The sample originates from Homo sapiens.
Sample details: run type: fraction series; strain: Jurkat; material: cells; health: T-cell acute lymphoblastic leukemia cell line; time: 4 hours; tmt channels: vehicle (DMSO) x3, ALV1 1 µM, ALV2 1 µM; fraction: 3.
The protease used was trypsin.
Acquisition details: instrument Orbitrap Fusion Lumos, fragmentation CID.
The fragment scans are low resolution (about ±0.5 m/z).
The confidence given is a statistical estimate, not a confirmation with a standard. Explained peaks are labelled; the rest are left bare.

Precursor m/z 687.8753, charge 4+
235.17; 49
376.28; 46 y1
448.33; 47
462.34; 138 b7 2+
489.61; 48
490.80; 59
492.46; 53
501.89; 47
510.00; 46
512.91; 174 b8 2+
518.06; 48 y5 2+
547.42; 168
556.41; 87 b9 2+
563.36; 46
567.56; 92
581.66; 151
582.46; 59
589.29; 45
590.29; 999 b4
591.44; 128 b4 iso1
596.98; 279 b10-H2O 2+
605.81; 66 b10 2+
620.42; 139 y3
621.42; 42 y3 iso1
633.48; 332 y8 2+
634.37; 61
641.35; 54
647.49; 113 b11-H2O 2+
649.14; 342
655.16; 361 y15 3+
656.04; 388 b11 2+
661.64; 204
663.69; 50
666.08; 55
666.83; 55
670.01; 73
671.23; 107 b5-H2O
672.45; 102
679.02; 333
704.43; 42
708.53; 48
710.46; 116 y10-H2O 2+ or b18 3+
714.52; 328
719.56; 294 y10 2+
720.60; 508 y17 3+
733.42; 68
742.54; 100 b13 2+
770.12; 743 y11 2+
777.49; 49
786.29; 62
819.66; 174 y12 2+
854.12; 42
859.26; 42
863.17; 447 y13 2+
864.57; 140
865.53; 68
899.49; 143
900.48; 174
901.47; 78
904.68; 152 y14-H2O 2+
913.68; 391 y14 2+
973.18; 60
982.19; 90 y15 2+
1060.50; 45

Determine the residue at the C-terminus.
Lysine, symbol K.

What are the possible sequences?
[TMT6plex]-STGDVPHTSVTGDSGSGK[TMT6plex]PFK[TMT6plex]
Conf.: confident, 99%

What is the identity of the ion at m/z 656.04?
The peak at m/z 656.04 belongs to b11 2+, i.e. the first 11 residues (STGDVPHTSVT), charge 2+.

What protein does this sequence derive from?
Ubiquitin carboxyl-terminal hydrolase 8 (USP8, P40818), residues 584 to 604.

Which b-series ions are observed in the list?
b4, b7, b8, b9, b10, b11 and b13.

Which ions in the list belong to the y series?
y1, y3, y5, y8, y10, y11, y12, y13, y14, y15 and y17.